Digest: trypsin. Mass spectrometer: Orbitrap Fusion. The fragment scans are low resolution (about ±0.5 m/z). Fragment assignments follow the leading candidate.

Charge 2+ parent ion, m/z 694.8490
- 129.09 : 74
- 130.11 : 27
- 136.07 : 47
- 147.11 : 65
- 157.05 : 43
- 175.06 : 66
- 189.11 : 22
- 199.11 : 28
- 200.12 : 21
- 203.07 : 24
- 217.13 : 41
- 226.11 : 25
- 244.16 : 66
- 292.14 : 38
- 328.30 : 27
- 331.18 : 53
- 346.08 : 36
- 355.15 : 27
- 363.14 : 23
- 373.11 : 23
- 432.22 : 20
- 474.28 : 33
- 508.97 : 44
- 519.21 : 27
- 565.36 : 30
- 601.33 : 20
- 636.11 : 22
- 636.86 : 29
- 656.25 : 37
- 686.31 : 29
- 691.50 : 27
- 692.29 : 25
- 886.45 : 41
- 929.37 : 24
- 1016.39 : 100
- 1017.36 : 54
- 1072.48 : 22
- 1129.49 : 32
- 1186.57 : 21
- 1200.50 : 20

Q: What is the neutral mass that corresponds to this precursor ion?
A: Applying (m/z − 1.00728) × 2 yields 1387.683 Da.

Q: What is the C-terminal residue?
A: Lysine [K].

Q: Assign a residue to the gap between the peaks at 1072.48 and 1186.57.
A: The residue mass of asparagine (N) is 114.04, which matches the gap of 114.09.

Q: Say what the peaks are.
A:
y1: 147.11
y2: 244.16
y3: 373.11
y8: 886.45
y10: 1072.48
y11: 1186.57
b2: 203.07
b10: 1016.39
y1-H2O: 129.09
y2-H2O: 226.11
y3-H2O: 355.15
a2: 175.06
a4: 346.08
b10 iso1: 1017.36

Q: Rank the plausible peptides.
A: TTNGETAVELEPK
Confidence in the match: 0.99